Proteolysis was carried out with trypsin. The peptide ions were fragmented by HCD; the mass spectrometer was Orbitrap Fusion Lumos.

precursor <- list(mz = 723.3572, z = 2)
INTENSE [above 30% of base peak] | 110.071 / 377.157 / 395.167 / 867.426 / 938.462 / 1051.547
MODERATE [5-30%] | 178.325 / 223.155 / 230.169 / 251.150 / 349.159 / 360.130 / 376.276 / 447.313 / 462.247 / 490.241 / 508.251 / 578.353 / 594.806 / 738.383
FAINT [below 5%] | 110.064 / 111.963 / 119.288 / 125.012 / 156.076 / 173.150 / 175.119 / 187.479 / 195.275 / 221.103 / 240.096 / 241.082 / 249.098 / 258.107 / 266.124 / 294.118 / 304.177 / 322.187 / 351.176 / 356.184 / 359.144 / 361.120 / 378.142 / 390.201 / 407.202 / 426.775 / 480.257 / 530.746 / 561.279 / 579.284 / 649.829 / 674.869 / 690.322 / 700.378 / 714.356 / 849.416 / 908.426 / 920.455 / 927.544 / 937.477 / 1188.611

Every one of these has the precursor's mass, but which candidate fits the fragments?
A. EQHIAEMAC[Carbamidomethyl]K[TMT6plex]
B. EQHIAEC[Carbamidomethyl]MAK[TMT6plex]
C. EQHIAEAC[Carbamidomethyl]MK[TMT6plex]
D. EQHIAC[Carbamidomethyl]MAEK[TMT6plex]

B. Matching the b and y ions to the spectrum gives 11 for A, 13 for B, 11 for C and 10 for D.

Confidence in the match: 99%
Labelled peaks: immonium H = 110.071 | int(HI-CO) = 223.155 | cleaved tag = 230.169 | b(2)-H2O = 240.096 | b(2)-NH3 = 241.082 | int(HI) = 251.150 | b(2) = 258.107 | int(QH) = 266.124 | int(HIA) = 322.187 | int(AEC[Carbamidomethyl]) = 361.120 | y(1) = 376.276 | b(3)-H2O = 377.157 | b(3)-NH3 = 378.142 | b(3) = 395.167 | y(2) = 447.313 | a(4) = 480.257 | b(4)-H2O = 490.241 | b(4) = 508.251 | b(5)-H2O = 561.279 | y(3) = 578.353 | b(5) = 579.284 | y(8)^2+ = 594.806 | y(9)-H2O^2+ = 649.829 | b(6)-H2O = 690.322 | precursor-H2O^2+ = 714.356 | y(4) = 738.383 | y(5)-H2O = 849.416 | y(5) = 867.426 | y(6)-H2O = 920.455 | y(6) = 938.462 | y(7) = 1051.547 | y(8) = 1188.611